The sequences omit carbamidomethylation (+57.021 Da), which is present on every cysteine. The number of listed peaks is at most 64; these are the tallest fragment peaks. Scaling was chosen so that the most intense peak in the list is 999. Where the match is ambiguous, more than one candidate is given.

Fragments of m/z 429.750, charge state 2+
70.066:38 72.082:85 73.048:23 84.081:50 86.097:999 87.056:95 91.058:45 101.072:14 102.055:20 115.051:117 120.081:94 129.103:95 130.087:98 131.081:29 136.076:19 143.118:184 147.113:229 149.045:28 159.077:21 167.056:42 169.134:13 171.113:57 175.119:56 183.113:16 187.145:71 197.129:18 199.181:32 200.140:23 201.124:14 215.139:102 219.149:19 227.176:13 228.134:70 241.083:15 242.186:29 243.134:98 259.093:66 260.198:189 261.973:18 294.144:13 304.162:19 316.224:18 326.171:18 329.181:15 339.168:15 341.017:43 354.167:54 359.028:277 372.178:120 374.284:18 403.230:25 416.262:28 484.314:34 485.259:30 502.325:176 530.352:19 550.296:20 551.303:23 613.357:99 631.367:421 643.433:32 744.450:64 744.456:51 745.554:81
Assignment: GGLEELLK
ID confidence: fair, 75%
Other contenders: NLEELIK - speculative, 25%
Different peptides fit this precursor.
Neutral mass: 857.485 Da
Fragment ions (top candidate): 84.081 = imm. K-NH3; 86.097 = imm. L/I; 87.056 = a2; 102.055 = imm. E; 115.051 = b2; 129.103 = y1-H2O; 130.087 = y1-NH3; 143.118 = internal-GL-CO; 147.113 = y1; 171.113 = internal-GL; 199.181 = internal-LL-CO; 200.140 = a3; 215.139 = internal-LE-CO; 227.176 = internal-LL; 228.134 = b3; 241.083 = internal-EE-H2O; 242.186 = y2-H2O; 243.134 = internal-LE; 259.093 = internal-EE; 260.198 = y2; 339.168 = b4-H2O; 354.167 = internal-LEE-H2O; 372.178 = internal-LEE; 484.314 = y4-H2O; 485.259 = internal-LEEL; 502.325 = y4; 613.357 = y5-H2O; 631.367 = y5; 744.450 = y6

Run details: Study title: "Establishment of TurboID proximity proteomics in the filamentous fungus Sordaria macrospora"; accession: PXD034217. The sample was obtained from Sordaria macrospora. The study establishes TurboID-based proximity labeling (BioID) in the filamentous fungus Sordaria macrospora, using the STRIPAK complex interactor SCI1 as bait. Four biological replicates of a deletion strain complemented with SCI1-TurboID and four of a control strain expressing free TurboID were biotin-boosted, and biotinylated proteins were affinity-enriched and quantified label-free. Sample details: material: mycelium; medium: Sordaria Westergaard's medium with 50 nM biotin and 40 mg/L arginine; time: 4 days growth; treatment: biotin boost 10 µM, 30 min; extract: biotin affinity purification (Strep-Tactin). The protease here was trypsin. The mass spectrometer used for acquisition was Q Exactive HF. Note that fragments of known charge are reported as if singly charged.